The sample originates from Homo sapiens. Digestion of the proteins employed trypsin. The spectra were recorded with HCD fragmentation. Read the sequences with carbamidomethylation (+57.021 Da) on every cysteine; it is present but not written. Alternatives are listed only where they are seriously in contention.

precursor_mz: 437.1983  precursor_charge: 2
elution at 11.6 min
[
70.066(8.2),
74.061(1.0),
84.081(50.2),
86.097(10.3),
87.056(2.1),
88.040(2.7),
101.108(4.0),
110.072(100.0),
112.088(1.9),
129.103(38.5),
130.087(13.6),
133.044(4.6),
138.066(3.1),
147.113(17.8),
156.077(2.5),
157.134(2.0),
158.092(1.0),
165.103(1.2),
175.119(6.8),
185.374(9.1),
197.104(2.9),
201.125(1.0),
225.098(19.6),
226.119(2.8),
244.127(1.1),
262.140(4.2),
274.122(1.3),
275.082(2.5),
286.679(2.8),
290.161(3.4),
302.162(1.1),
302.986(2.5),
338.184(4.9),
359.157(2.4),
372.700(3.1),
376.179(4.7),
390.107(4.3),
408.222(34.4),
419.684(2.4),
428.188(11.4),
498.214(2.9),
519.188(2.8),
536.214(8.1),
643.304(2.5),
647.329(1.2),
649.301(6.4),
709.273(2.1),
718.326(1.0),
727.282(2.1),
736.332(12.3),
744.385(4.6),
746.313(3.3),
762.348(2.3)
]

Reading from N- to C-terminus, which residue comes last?
Lysine, i.e. K.

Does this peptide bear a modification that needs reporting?
No modification to report.

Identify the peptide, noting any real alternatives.
HSICNDK (prob. 0.99)

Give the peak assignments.
84.08 -> imm. K-NH3, 86.10 -> imm. L/I, 87.06 -> imm. N, 88.04 -> imm. D, 101.11 -> imm. K, 110.07 -> imm. H, 129.10 -> y1-H2O, 130.09 -> y1-NH3, 133.04 -> imm. C(cam), 147.11 -> y1, 197.10 -> a2, 201.13 -> internal-SI, 225.10 -> b2, 244.13 -> y2-H2O, 262.14 -> y2, 274.12 -> internal-IC, 275.08 -> internal-CN, 338.18 -> b3, 359.16 -> y3-NH3, 376.18 -> y3, 390.11 -> internal-CND, 428.19 -> prec-H2O++, 498.21 -> b4, 519.19 -> y4-NH3, 536.21 -> y4, 649.30 -> y5, 709.27 -> b6-H2O, 718.33 -> y6-H2O, 727.28 -> b6, 736.33 -> y6

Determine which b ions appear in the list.
b2, b3, b4 and b6.